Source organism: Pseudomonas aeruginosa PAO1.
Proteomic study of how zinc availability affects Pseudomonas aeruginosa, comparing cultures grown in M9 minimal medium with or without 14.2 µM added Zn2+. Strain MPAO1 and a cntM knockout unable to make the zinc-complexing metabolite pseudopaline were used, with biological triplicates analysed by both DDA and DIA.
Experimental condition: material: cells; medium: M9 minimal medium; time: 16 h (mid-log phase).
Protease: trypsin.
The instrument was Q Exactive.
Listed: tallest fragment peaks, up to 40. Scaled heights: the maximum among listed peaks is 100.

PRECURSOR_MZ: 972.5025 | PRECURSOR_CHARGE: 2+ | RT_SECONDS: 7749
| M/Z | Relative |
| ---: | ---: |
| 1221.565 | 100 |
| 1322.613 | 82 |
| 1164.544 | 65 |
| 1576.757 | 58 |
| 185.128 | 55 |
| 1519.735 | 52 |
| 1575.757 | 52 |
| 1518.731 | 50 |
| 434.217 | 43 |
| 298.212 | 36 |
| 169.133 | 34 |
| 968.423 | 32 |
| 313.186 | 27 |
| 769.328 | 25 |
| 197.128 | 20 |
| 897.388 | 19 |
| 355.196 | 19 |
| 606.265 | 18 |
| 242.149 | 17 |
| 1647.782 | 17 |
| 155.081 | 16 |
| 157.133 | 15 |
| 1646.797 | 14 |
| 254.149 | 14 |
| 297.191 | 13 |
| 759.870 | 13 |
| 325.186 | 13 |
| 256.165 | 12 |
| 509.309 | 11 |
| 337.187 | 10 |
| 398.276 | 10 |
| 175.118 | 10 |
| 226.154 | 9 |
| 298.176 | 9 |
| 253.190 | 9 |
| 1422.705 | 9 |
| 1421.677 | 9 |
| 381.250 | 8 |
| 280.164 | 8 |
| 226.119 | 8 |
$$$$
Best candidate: IALAGPVTGPVAQYGDMQR (99%)
Modifications: none
Formula: C85H138N24O26S
Calculated mass: 1942.9935 Da
Backbone bonds with an ion: 14 of 18
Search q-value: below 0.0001
Protein: Leucine-, isoleucine-, valine-, threonine-, and alanine-binding protein (braC, P21175)
Location: 32-50
Species: Pseudomonas aeruginosa
Precursor neutral mass: 1942.990 Da
Order not fixed by the main ion series: I1-A2, P10-V11, G15-D16, M17-Q18
What each peak is:
155.081 int(GP)
157.133 a2
169.133 int(PV-CO)
175.118 y1
185.128 b2
197.128 int(PV)
226.119 int(AGP)
242.149 int(LAG)
254.149 int(GPV)
256.165 int(ALA)
280.164 int(PVT-H2O)
298.176 int(PVT)
298.212 b3
313.186 int(ALAG)
325.186 int(AGPV)
355.196 int(GPVT)
434.217 y3
606.265 y5
759.870 y14++
769.328 y6
897.388 y7
968.423 y8
1164.544 y10
1221.565 y11
1322.613 y12
1421.677 y13
1518.731 y14
1519.735 y14 isotope
1575.757 y15
1576.757 y15 isotope
1646.797 y16